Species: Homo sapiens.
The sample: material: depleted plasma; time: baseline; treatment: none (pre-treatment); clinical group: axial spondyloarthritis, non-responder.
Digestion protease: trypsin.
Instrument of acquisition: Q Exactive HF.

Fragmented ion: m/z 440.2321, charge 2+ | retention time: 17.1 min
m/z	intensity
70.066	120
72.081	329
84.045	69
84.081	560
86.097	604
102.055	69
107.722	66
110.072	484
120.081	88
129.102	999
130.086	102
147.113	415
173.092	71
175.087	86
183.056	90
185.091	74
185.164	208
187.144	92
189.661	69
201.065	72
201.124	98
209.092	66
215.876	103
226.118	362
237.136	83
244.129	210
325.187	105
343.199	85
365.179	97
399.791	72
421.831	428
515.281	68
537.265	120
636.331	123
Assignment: DKVTAW[Dioxidation]K
Match probability: 0.90
Runners-up: none
Calculated mass: 878.4498 Da; Precursor mass error: -0.2 ppm; Explained intensity: 53%; Bond coverage: 4 of 6; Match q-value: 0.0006; Protein: Inter-alpha-trypsin inhibitor heavy chain H1 (ITIH1, P19827); Taxon: Homo sapiens; Precursor neutral mass: 878.450 Da; Stretches of unproven order: D1-K2, T4-A5
Identified fragments: 72.081 V immonium, 84.081 K-NH3 immonium, 129.102 y(1)-H2O, 130.086 y(1)-NH3, 147.113 y(1), 226.118 b(2)-H2O, 244.129 b(2), 325.187 b(3)-H2O, 343.199 b(3), 365.179 y(2), 515.281 b(5), 537.265 y(4), 636.331 y(5)